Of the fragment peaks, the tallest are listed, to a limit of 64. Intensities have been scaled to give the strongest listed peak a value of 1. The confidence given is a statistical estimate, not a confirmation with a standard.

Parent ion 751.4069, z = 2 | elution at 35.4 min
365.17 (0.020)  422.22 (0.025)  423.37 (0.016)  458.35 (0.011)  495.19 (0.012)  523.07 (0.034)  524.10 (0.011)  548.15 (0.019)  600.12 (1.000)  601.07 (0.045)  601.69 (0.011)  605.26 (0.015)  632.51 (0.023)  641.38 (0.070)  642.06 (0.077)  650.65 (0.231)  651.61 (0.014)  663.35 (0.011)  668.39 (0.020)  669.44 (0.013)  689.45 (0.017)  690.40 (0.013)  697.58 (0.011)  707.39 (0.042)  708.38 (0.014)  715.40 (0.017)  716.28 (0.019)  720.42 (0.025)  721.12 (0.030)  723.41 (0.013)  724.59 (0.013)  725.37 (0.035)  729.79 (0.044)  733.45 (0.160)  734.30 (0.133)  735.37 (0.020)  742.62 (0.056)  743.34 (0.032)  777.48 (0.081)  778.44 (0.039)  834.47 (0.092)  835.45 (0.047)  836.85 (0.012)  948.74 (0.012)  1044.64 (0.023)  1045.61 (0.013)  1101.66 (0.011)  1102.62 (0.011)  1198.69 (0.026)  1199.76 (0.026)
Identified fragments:
* 523.07 = y11++
* 600.12 = y13++
* 641.38 = y14-H2O++
* 650.65 = y14++
* 707.39 = b8-H2O
* 708.38 = b8-H2O 13C
* 725.37 = b8
* 742.62 = precursor-H2O++
* 777.48 = y8
* 778.44 = y8 13C
* 834.47 = y9
* 835.45 = y9 13C
* 1044.64 = y11
* 1198.69 = y13
Candidates, best first:
1) TTTPGPIGPPGPQGPK | 0.90
Modifications: none; Calculated mass: 1500.7936 Da; Error: +3.7 ppm; Explained intensity: 65%; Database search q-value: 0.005; From protein: Collagen-like protein (GIV63, Q5GAF3); Precursor neutral mass: 1500.799 Da; Order taken from the database: P4-G5, P6-I7, P9-K16

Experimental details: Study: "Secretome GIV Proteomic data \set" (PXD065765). In terms of species, the sample is from Grouper iridovirus. Conditions of this sample: strain: grouper kidney (GK) cell line; material: culture supernatant (secretome); treatment: Grouper iridovirus infection; dose: MOI 0.1; time: 24 hours post infection; extract: 0.1 µm filtered, 3 kDa concentrated supernatant proteins. Protease: trypsin. Precursors were fragmented using CID; instrument: LTQ Orbitrap Velos. Low-resolution MS/MS; allow 0.5 m/z on fragment masses.